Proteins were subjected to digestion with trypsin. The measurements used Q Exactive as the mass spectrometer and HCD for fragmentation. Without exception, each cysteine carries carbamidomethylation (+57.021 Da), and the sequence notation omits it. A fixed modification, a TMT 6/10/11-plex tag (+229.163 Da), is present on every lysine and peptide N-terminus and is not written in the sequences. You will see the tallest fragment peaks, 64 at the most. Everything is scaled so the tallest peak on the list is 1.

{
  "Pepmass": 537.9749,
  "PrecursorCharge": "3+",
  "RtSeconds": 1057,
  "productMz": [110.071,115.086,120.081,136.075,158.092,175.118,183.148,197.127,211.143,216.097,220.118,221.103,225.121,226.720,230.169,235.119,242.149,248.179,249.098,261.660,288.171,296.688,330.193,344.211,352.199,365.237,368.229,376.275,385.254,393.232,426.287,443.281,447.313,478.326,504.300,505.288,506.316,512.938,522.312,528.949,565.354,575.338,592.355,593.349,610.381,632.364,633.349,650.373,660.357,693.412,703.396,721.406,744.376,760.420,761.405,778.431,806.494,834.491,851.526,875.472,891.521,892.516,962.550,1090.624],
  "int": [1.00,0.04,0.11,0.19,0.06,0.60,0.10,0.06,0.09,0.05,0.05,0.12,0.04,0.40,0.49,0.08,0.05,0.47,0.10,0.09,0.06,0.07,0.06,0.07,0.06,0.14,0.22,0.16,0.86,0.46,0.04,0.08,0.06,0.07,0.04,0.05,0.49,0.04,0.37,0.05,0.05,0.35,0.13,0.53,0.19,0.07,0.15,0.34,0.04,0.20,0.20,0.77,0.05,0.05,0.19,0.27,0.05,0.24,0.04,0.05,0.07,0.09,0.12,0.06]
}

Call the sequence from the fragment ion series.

Precursor (3+) at m/z 537.9749: neutral mass 1610.903 Da.

Stepping through the y ions from the C-terminus, beginning from water plus a proton (19.018):
y1 175.118: +156.100 = R
y3 385.254: +210.136 = maybe L/I + P; order not shown
y4 522.312: +137.058 = H
y5 650.373: +128.061 = Q
y6 778.431: +128.058 = Q
y7 891.521: +113.090 = L/I
From the last y ion to the whole peptide (MH+): 720.39 = a gap, not read here

b-ion ladder, read starting at the N-terminus, from a single proton (1.007):
b1 393.232: +392.225 = Y with the terminal +229.16
b2 506.316: +113.084 = L/I
b3 593.349: +87.033 = S
b4 721.406: +128.057 = Q
b5 834.491: +113.085 = L/I
b6 962.550: +128.059 = Q

What the steps support is YLSQLQQH<210.136>R; they leave the rest open. L = Leu or Ile.

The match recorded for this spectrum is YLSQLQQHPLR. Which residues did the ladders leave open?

Gap 210.136 -> PL (210.137)
The whole peptide comes to 1610.910 Da, against 1610.903 measured.

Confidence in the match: high
Fragment annotation: imm H 110.071; y3 385.254; b4 721.406; y1 175.118; b3 593.349; whole tag 230.169; b2 506.316; b1 393.232; y4 522.312; b3-H2O 575.338; y5 650.373; y6 778.431; b5 834.491; y3-NH3 368.229; a4 693.412; b4-H2O 703.396; y6-NH3 761.405; imm Y 136.075; y5-NH3 633.349; a1 365.237; b6 962.550; PL-CO internal 183.148; PL internal 211.143; y4^2 261.660; HP internal 235.119; y7 891.521; a2 478.326; y1-NH3 158.092; SQ internal 216.097; y4-NH3 505.288; a3 565.354; a5 806.494; QL internal 242.149; y4-H2O 504.300